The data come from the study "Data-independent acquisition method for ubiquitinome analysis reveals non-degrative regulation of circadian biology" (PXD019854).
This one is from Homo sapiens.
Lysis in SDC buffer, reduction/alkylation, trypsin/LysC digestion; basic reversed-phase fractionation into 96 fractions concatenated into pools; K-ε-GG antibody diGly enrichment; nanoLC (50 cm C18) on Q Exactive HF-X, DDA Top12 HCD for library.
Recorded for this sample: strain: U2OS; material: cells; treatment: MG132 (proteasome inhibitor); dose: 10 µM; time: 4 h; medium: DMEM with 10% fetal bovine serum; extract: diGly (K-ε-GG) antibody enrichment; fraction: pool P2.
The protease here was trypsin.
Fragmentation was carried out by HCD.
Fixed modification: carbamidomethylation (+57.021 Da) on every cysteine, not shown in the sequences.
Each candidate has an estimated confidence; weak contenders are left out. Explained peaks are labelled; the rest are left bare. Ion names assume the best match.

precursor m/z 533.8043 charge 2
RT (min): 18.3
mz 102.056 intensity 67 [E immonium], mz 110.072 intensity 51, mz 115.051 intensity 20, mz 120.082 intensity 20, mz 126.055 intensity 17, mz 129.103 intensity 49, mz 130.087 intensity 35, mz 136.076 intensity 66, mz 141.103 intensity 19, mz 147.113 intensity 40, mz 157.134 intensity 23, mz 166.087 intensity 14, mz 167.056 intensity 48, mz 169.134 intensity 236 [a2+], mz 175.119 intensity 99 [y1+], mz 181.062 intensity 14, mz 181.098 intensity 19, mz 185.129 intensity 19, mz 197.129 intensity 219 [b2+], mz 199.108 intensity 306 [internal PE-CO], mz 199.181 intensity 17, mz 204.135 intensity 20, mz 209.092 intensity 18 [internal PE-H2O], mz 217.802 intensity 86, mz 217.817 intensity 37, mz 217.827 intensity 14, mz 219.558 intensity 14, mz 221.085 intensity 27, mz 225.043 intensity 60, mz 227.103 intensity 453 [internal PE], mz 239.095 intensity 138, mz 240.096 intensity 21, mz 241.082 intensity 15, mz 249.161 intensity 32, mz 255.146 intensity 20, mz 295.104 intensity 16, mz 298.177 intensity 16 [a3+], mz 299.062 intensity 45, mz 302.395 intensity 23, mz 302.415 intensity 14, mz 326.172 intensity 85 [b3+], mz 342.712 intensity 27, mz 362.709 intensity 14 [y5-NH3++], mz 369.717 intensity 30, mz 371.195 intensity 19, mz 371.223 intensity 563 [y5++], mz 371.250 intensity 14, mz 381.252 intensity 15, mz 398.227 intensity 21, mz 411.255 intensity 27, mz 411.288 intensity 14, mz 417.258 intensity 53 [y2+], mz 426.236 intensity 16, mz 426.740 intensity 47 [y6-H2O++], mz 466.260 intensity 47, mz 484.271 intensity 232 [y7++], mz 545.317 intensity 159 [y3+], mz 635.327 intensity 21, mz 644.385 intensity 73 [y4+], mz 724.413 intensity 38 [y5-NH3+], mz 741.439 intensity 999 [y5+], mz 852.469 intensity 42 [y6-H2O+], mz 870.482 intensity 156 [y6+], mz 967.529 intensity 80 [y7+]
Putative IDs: {"VPEPVQK[GG]R": "high"}
Chemical formula: C46H79N15O14
Precursor mass error: +0.9 ppm
Matched intensity: 75%
Bond coverage: 7 of 7
Taxon: Homo sapiens
Neutral mass: 1065.594 Da
Order taken from the database: none